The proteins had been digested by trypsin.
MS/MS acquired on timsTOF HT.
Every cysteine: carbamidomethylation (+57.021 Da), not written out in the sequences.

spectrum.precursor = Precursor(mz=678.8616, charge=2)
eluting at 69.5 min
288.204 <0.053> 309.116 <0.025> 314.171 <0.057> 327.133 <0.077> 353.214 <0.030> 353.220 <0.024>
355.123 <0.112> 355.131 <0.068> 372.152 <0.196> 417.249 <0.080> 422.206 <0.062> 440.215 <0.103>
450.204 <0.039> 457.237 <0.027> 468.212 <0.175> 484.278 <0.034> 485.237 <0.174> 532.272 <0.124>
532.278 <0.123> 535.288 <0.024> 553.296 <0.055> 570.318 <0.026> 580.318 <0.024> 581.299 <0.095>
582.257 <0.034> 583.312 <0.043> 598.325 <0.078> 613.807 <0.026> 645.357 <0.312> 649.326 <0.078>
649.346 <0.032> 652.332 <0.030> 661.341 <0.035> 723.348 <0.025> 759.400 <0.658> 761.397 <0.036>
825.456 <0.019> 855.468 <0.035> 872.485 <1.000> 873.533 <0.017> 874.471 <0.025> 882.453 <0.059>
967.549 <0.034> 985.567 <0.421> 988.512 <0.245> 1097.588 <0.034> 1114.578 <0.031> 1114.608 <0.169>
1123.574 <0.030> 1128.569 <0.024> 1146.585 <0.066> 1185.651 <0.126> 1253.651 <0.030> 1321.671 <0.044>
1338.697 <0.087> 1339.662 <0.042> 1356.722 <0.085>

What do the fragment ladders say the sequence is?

The precursor is at m/z 678.8616, its charge is 2+, and its neutral mass is 1355.709 Da.

Series: y; read from: C-terminus; start: water plus a proton (19.018):
y2 288.204: +269.186 = a gap consistent with L/I + R
y3 417.249: +129.045 = E
y4 532.272: +115.023 = D
y5 645.357: +113.085 = L/I
y6 759.400: +114.043 = N
y7 872.485: +113.085 = L/I
y8 985.567: +113.082 = L/I
y9 1114.608: +129.041 = E
y10 1185.651: +71.043 = A
Gap from the last y ion to MH+: 171.06 = a gap consistent with G + N

b series, N-terminal residue first, counted from a proton (1.007):
b? 372.152: +371.145 = unidentified residues
b? 485.237: +113.085 = L/I
b? 598.325: +113.088 = L/I
b? 825.456: +227.131 = a gap consistent with A + R, or L/I + N, or Q + V

Sequence with mass gaps: [gap 171.06]AELLNLDE[gap 269.186]. L is written for L/I.

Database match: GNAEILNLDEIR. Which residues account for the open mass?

GN weighs 171.064, for the gap of 171.06.
IR weighs 269.185, for the gap of 269.186.
Peptide mass: 1355.704 Da (calculated).

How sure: confident
Peak assignments: 288.204 y2, 417.249 y3, 532.272 y4, 645.357 y5, 759.400 y6, 872.485 y7, 985.567 y8, 1114.608 y9, 1185.651 y10, 372.152 b4, 485.237 b5, 598.325 b6, 825.456 b8, 855.468 y7-NH3, 967.549 y8-H2O, 484.278 y8-H2O^2, 1097.588 y9-NH3, 355.123 b4-NH3, 468.212 b5-NH3, 580.318 b6-H2O, 581.299 b6-NH3, 1356.722 precursor, 314.171 int AEI